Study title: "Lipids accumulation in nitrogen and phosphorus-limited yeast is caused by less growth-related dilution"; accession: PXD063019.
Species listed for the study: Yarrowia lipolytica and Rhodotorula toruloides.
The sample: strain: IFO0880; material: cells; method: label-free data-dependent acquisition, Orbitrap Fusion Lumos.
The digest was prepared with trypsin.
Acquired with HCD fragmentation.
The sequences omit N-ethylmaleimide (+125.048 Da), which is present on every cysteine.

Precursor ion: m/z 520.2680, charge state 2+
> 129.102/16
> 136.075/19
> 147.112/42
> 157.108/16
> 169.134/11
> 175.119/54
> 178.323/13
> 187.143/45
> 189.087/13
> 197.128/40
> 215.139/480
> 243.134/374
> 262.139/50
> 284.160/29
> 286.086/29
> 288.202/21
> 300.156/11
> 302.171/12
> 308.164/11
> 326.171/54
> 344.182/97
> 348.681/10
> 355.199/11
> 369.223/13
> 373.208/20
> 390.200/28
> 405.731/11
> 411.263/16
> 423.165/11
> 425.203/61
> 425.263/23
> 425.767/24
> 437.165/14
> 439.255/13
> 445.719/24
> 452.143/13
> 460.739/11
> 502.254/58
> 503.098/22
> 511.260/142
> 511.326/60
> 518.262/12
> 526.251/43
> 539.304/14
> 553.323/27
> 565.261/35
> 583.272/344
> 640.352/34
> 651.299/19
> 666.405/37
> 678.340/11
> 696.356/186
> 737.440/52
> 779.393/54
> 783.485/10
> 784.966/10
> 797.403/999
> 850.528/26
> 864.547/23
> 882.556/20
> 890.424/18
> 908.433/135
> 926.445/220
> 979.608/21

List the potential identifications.
LETLGTYDK, probability 99%

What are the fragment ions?
y1-H2O	129.102
imm Y	136.075
y1	147.112
a2	215.139
b2	243.134
y2	262.139
b3-H2O	326.171
b3	344.182
y6++	348.681
internal TLGT	373.208
y7-H2O++	390.200
y3	425.203
internal GTYD	437.165
b4-H2O	439.255
p-H2O++	511.260
y4	526.251
y5-H2O	565.261
y5	583.272
y6-H2O	678.340
y6	696.356
y7-H2O	779.393
y7	797.403
y8-H2O	908.433
y8	926.445

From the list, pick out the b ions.
b2 and b3.